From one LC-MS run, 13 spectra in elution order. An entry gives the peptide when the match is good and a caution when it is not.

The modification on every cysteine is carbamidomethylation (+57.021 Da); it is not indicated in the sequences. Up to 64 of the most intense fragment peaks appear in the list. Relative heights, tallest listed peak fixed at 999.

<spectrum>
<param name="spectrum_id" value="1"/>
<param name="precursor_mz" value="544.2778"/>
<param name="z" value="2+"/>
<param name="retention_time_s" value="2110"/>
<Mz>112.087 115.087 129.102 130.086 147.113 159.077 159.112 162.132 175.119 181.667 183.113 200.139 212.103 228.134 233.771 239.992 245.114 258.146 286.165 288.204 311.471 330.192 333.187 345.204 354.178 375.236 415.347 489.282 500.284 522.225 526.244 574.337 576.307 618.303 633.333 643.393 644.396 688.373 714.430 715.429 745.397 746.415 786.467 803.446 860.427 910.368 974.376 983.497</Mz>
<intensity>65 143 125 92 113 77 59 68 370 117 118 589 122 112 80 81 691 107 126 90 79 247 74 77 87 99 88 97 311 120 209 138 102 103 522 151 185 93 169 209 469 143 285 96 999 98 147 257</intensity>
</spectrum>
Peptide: NLDGNQASIR
Probability: 99%
Bond coverage: 7 of 9 | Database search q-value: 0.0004 | Source protein: Protein Rv1367c (Rv1367c, P9WLZ3) | Residues: 2-11
Ions assigned: y1 = 175.119 | y2 = 288.204 | y3 = 375.236 | y5 = 574.337 | y6 = 688.373 | y7 = 745.397 | y8 = 860.427 | b2 = 228.134 | a2 = 200.139 | R-NH3 immonium = 112.087

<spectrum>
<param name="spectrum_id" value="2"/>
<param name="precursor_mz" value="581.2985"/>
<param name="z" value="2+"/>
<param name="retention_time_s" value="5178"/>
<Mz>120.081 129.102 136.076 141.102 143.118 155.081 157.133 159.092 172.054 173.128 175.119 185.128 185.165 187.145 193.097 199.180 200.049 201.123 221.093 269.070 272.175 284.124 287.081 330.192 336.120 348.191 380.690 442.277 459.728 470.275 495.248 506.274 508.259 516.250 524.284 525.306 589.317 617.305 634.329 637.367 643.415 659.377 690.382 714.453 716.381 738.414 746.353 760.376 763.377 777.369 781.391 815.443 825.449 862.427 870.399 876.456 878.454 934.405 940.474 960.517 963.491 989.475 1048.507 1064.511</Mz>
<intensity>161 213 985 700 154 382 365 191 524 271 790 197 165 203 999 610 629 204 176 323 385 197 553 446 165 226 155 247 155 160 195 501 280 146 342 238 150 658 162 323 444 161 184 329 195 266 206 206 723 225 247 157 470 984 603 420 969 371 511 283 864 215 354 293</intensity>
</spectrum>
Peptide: IWGDTLQSNK
Probability: 90%
Bond coverage: 4 of 9 | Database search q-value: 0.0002 | Source protein: Hydroxymycolate synthase MmaA4 (mmaA4, Q79FX8) | Residues: 247-256
Ions assigned: y3 = 348.191 | y6 = 690.382 | y8 = 862.427 | y9 = 1048.507 | y1-H2O = 129.102 | y9-NH3++ = 516.250 | a2 = 272.175 | W immonium = 159.092

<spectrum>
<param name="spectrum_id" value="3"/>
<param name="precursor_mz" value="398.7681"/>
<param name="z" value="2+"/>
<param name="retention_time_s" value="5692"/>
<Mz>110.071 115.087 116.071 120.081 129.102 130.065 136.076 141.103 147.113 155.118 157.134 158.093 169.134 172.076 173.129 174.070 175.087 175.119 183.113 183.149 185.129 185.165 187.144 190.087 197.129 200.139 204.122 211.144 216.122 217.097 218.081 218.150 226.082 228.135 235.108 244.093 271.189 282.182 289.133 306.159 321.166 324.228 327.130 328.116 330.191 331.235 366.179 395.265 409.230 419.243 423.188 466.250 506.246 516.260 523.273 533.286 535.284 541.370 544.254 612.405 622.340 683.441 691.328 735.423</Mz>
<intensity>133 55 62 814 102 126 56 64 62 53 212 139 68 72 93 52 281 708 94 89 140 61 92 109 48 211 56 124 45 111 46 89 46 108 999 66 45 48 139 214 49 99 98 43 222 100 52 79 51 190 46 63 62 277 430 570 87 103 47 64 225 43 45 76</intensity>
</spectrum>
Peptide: LAAPLLAK
Probability: 90%
Bond coverage: 6 of 7 | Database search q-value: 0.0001 | Source protein: Probable pyruvate, phosphate dikinase PpdK (ppdK, O06579) | Residues: 354-361
Ions assigned: y1 = 147.113 | y2 = 218.150 | y3 = 331.235 | y5 = 541.370 | y5++ = 271.189 | y6 = 612.405 | y7 = 683.441 | b2 = 185.129 | y1-H2O = 129.102 | y2-H2O = 200.139 | a2 = 157.134
Probable second peptide in the scan: INETLVGGPHR, charge 3, m/z 398.22; its peaks: y1 = 175.119 | b2 = 228.135 | y3 = 409.230 | y4 = 466.250 | y5 = 523.273 | y6 = 622.340 | y7 = 735.423

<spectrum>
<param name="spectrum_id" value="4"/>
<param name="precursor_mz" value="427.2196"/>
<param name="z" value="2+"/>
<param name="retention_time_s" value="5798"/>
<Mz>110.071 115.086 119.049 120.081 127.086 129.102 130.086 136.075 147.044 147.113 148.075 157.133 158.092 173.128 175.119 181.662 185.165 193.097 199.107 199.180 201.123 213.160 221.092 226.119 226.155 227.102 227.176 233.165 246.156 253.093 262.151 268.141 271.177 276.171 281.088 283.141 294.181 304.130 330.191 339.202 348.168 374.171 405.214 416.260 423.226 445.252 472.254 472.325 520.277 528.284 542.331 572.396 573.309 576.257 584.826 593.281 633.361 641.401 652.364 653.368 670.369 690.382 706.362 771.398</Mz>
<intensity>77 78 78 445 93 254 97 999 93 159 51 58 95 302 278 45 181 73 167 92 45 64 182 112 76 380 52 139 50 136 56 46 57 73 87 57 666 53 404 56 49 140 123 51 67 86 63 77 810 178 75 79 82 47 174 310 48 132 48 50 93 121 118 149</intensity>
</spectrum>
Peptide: FEPHPAR
Probability: 90%
Bond coverage: 4 of 6 | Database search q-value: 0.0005 | Source protein: Probable oxidoreductase (Rv0765c, I6WZD9) | Residues: 4-10
Ions assigned: y1 = 175.119 | y2 = 246.156 | y6 = 706.362 | b3 = 374.171 | y1-NH3 = 158.092 | H immonium = 110.071 | F immonium = 120.081

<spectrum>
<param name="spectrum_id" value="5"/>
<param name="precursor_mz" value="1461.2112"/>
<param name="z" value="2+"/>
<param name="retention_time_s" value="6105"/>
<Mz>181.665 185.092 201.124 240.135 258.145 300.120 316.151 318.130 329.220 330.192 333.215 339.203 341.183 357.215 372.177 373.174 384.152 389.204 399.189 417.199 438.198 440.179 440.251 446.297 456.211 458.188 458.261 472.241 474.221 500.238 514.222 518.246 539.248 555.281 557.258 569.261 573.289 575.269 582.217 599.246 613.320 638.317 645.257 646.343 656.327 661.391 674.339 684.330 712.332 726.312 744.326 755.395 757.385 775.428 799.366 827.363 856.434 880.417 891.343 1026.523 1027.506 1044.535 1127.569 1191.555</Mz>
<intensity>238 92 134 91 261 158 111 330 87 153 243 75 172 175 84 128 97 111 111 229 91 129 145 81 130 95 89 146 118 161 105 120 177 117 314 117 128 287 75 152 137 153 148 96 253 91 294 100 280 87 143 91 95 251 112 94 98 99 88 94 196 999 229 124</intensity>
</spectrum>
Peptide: TTDVTGVVTLPEGTEMVM(ox)PGDNTNISVK
Probability: 70%
Runners-up: TTDVTGVVTLPEGTEM(ox)VMPGDNTNISVK (20%)
Source protein: Elongation factor Tu (tuf, P9WNN1) | Residues: 337-364
Ions assigned, taking the likeliest candidate: y3 = 333.215 | y4 = 446.297 | y6 = 661.391 | y7 = 775.428 | y10 = 1044.535 | b3 = 318.130 | b4 = 417.199 | b5 = 518.246 | b6 = 575.269 | b7 = 674.339 | y10-H2O = 1026.523 | y10-NH3 = 1027.506 | y11-CH4SO = 1127.569 | b2-H2O = 185.092 | b3-H2O = 300.120 | b4-H2O = 399.189 | b5-H2O = 500.238 | b6-H2O = 557.258 | b7-H2O = 656.327 | b8-H2O = 755.395 | a4 = 389.204 | a7 = 646.343 | internal-VT = 201.124 | internal-VTG-H2O = 240.135 | internal-VTG = 258.145 | internal-TDV = 316.151 | internal-VTGV = 357.215 | internal-DVTG = 373.174 | internal-PGDN = 384.152 | internal-PGDNTN = 599.246 | internal-PEGTEM = 645.257

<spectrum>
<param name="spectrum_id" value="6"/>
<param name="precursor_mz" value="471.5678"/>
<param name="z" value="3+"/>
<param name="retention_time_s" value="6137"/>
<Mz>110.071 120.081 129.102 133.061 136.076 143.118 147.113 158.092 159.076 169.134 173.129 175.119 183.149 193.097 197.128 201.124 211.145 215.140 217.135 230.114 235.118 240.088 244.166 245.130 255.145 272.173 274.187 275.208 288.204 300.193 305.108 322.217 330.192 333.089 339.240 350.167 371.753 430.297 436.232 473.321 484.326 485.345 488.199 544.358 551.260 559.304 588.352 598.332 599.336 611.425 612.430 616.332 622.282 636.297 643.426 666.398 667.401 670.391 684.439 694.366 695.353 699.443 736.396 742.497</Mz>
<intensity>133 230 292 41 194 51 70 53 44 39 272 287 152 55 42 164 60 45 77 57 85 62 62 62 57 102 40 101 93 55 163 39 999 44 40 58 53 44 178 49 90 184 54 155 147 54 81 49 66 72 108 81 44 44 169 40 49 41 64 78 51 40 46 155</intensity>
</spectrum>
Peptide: DCGDYFAVPIKK
Probability: 90%
Bond coverage: 4 of 11 | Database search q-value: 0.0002 | Source protein: Iron-sulfur cluster assembly SufBD family protein Rv1461 (Rv1461, P9WFP7) | Residues: 570-581
Ions assigned: y1 = 147.113 | y2 = 275.208 | y4 = 485.345 | b3 = 333.089 | y1-H2O = 129.102 | F immonium = 120.081 | Y immonium = 136.076

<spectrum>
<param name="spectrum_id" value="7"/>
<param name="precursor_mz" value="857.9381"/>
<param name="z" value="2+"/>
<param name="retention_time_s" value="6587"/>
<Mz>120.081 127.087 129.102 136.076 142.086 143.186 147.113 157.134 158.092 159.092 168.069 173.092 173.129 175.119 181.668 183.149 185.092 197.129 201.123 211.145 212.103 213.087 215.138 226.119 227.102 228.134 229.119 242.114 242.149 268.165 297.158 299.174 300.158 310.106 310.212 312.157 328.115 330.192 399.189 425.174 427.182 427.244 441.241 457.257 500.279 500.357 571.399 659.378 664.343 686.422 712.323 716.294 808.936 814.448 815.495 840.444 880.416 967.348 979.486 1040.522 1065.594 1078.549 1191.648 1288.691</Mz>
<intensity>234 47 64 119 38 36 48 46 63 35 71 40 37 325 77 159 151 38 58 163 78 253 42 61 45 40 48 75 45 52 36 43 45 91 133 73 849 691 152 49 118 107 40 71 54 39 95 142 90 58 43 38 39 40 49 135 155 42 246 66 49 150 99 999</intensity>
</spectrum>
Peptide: DPDVPLVVSEVNFER
Probability: 99%
Bond coverage: 9 of 14 | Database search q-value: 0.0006 | Source protein: Aspartate-semialdehyde dehydrogenase (asd, P9WNX5) | Residues: 101-115
Ions assigned: y1 = 175.119 | y5 = 664.343 | y7 = 880.416 | y8 = 979.486 | y9 = 1078.549 | y10 = 1191.648 | y11 = 1288.691 | b2 = 213.087 | b3 = 328.115 | b4 = 427.182 | y1-NH3 = 158.092 | b3-H2O = 310.106 | a2 = 185.092 | a4 = 399.189 | internal-PL-CO = 183.149 | internal-VP = 197.129 | internal-EV-CO = 201.123 | internal-PL = 211.145 | internal-EV = 229.119 | internal-VPL = 310.212 | internal-PDV = 312.157 | F immonium = 120.081

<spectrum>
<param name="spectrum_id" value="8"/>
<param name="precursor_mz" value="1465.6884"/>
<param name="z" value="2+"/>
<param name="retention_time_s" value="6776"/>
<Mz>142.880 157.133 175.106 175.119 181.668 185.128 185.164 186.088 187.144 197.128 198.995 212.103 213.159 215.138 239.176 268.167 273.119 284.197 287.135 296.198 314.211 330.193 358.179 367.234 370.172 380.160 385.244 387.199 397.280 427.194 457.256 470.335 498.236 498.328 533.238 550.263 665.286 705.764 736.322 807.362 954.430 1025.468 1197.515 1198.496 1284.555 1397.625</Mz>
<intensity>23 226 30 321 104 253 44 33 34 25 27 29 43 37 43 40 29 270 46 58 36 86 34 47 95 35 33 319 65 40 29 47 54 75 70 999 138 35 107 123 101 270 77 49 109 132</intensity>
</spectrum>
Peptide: AIVLTGQGTAFCAGADLSGDAFAADYPDR
Probability: 99%
Bond coverage: 15 of 28 | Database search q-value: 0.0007 | Source protein: Probable enoyl-CoA hydratase EchA6 (echA6, P9WNP1) | Residues: 46-74
Ions assigned: y1 = 175.119 | y3 = 387.199 | y4 = 550.263 | y5 = 665.286 | y6 = 736.322 | y7 = 807.362 | y8 = 954.430 | y9 = 1025.468 | y11 = 1197.515 | y12 = 1284.555 | y13 = 1397.625 | b2 = 185.128 | b3 = 284.197 | b4 = 397.280 | b5 = 498.328 | y2-NH3 = 273.119 | y3-NH3 = 370.172 | y4-NH3 = 533.238 | a2 = 157.133 | a5 = 470.335 | internal-IV-CO = 185.164 | internal-GQ = 186.088 | internal-LT-CO = 187.144 | internal-LT-H2O = 197.128 | internal-IV = 213.159 | internal-LT = 215.138 | internal-TGQ = 287.135

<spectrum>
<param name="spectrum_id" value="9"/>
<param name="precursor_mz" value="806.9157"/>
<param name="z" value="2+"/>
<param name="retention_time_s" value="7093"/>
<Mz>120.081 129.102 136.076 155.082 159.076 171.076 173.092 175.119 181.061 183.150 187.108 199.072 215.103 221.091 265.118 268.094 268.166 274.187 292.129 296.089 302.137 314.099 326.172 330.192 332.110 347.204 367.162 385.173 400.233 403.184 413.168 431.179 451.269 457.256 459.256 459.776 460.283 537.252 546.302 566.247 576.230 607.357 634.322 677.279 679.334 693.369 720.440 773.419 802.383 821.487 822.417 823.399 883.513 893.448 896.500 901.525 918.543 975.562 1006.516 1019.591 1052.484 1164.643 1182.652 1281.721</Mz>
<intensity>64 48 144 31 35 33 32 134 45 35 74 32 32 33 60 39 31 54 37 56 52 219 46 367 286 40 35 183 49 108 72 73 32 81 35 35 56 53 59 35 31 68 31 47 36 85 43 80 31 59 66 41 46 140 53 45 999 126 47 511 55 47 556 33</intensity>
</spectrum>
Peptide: ESDVYTPTLFLTAR
Probability: 99%
Bond coverage: 10 of 13 | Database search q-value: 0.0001 | Source protein: Transcriptional regulatory protein TrcR (trcR, L7N689) | Residues: 99-112
Ions assigned: y1 = 175.119 | y3 = 347.204 | y4 = 460.283 | y5 = 607.357 | y6 = 720.440 | y7 = 821.487 | y8 = 918.543 | y8++ = 459.776 | y9 = 1019.591 | y10 = 1182.652 | y11 = 1281.721 | b3 = 332.110 | b4 = 431.179 | y10-H2O = 1164.643 | b2-H2O = 199.072 | b3-H2O = 314.099 | b4-H2O = 413.168 | b5-H2O = 576.230 | b6-H2O = 677.279 | a4 = 403.184 | internal-TA-H2O = 155.082 | internal-TA = 173.092 | internal-DV-CO = 187.108 | internal-DV = 215.103 | internal-YT = 265.118 | internal-SDV = 302.137 | F immonium = 120.081 | Y immonium = 136.076

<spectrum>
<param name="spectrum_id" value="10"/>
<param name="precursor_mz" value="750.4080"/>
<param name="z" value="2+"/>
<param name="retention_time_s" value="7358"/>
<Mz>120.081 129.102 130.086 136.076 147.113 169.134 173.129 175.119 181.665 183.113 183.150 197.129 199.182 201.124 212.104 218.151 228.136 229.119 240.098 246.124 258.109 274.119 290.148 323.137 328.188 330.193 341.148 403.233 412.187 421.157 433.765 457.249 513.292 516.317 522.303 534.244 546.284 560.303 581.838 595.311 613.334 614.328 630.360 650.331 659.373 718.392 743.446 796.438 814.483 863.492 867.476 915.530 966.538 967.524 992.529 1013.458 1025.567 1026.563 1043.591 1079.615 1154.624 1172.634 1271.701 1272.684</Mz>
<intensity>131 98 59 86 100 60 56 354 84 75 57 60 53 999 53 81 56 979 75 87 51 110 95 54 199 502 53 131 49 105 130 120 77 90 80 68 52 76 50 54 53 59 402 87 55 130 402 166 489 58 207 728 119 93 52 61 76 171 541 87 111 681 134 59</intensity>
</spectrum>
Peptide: DLVEQTAINLLDR
Probability: 99%
Bond coverage: 11 of 12 | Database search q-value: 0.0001 | Source protein: Putative cytochrome P450 140 (cyp140, P9WPL9) | Residues: 140-152
Ions assigned: y1 = 175.119 | y2 = 290.148 | y3 = 403.233 | y4 = 516.317 | y5 = 630.360 | y6 = 743.446 | y7 = 814.483 | y8 = 915.530 | y9 = 1043.591 | y9++ = 522.303 | y10 = 1172.634 | y11 = 1271.701 | b2 = 229.119 | b3 = 328.188 | y5-NH3 = 613.334 | y9-NH3 = 1026.563 | y9-H2O++ = 513.292 | y10-H2O = 1154.624 | a2 = 201.124 | internal-IN = 228.136 | internal-EQ-H2O = 240.098 | internal-EQ = 258.109
Probable second peptide in the scan: SWM(ox)LVAHVDQVAK, charge 2, m/z 750.39; its peaks: y1 = 147.113 | y2 = 218.151 | b2 = 274.119 | b3 = 421.157 | b4 = 534.244 | y5 = 560.303 | y6 = 659.373 | y7 = 796.438 | y8 = 867.476 | y9 = 966.538

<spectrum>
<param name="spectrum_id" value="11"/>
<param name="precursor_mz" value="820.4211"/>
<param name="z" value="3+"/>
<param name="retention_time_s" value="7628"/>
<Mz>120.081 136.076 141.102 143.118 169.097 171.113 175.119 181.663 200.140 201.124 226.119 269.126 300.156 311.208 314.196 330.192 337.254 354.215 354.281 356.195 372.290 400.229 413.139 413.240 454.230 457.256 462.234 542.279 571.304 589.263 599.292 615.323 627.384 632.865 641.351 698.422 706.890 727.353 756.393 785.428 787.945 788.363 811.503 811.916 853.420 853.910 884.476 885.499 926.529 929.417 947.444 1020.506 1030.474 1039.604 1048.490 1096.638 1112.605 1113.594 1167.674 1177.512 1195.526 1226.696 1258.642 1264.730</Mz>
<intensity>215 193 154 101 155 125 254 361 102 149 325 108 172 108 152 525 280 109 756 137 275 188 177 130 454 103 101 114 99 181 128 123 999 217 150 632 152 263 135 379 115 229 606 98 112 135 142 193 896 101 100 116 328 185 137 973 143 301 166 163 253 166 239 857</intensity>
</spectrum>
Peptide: LGGQWGGAYGTM(ox)PAGLDLAPILER
Probability: 99%
Bond coverage: 17 of 23 | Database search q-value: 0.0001 | Source protein: Probable acyl-CoA dehydrogenase FadE8 (fadE8, I6X9J0) | Residues: 514-537
Ions assigned: y1 = 175.119 | y5 = 627.384 | y5++ = 314.196 | y6 = 698.422 | y7 = 811.503 | y8 = 926.529 | y9 = 1039.604 | y10 = 1096.638 | y11 = 1167.674 | y12 = 1264.730 | y12++ = 632.865 | y15++ = 785.428 | b2 = 171.113 | b4 = 356.195 | b5 = 542.279 | b6 = 599.292 | b8 = 727.353 | b10 = 947.444 | b11 = 1048.490 | b12 = 1195.526 | b10-H2O = 929.417 | b11-H2O = 1030.474 | b12-H2O = 1177.512 | a2 = 143.118 | a3 = 200.140 | a6 = 571.304 | internal-PA-CO = 141.102 | internal-PA = 169.097 | internal-PAG = 226.119 | internal-DLA = 300.156 | internal-LDLA = 413.240 | internal-PAGLD = 454.230 | Y immonium = 136.076

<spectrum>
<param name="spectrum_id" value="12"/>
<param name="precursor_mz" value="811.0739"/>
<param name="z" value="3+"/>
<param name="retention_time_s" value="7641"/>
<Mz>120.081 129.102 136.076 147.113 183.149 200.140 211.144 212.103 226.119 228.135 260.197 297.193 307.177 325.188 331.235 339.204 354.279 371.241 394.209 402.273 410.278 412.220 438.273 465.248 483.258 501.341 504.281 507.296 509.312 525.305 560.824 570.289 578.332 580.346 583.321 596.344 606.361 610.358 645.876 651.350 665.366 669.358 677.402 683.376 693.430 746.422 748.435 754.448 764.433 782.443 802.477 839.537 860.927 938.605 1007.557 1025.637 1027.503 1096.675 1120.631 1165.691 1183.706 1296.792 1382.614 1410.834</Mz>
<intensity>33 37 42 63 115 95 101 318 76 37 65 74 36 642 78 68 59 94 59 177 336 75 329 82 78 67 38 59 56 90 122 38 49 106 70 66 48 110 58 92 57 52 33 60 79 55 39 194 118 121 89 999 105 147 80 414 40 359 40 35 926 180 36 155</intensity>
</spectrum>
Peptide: YTFVSIPLKGDDDDTILNNYK
Probability: 90%
Bond coverage: 5 of 20 | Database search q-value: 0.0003 | Source protein: Trehalose monomycolate exporter MmpL3 (mmpL3, P9WJV5) | Residues: 127-147
Ions assigned: y1 = 147.113 | y5 = 651.350 | y6 = 764.433 | y12 = 1382.614 | y15++ = 860.927 | b9++ = 525.305 | y1-H2O = 129.102 | F immonium = 120.081 | Y immonium = 136.076
Probable second peptide in the scan: LPNISASVPQLVAAIK, charge 2, m/z 810.99; its peaks: b2 = 211.144 | y2 = 260.197 | b3 = 325.188 | y3 = 331.235 | y4 = 402.273 | b4 = 438.273 | y5 = 501.341 | b6 = 596.344 | b7 = 683.376 | b8 = 782.443 | y8 = 839.537 | y9 = 938.605 | b10 = 1007.557 | y10 = 1025.637 | y11 = 1096.675 | y12 = 1183.706 | y13 = 1296.792 | y14 = 1410.834

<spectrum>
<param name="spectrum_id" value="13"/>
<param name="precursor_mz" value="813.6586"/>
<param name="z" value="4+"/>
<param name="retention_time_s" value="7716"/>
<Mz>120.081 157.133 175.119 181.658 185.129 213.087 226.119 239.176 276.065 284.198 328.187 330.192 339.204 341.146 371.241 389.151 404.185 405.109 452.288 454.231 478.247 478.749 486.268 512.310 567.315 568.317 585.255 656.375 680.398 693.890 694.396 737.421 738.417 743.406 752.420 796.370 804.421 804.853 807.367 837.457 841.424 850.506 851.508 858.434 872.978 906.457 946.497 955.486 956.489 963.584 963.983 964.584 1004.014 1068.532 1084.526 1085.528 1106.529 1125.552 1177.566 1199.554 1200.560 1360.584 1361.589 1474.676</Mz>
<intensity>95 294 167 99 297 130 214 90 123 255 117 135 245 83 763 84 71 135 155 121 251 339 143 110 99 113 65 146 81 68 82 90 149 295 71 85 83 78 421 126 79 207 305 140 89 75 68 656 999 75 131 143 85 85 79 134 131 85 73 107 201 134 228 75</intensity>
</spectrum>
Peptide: VPPVDETPAAESAEPITAVSLAWLPAGDYER
Probability: 60%
Ions assigned: y1 = 175.119 | y7 = 807.367 | y7++ = 404.185 | y10 = 1177.566 | b9 = 906.457 | b11 = 1106.529
Probable second peptide in the scan: ALVLDPQIILCDEPDSGLDPVR, charge 3, m/z 812.42; its peaks: b2 = 185.129 | b3 = 284.198 | y3 = 371.241 | y4 = 486.268 | b5 = 512.310 | y6 = 656.375 | b7 = 737.421 | y7 = 743.406 | b8 = 850.506 | y8 = 858.434 | y9 = 955.486 | b9 = 963.584 | y10 = 1084.526 | y11 = 1199.554

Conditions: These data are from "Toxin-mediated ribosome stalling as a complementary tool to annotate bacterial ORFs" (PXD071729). Organism: Mycobacterium tuberculosis H37Rv. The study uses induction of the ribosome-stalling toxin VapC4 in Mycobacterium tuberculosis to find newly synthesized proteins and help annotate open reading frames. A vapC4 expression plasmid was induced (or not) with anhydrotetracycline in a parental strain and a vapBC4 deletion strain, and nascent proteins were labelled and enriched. Proteins were digested with trypsin. Spectra from Orbitrap Eclipse.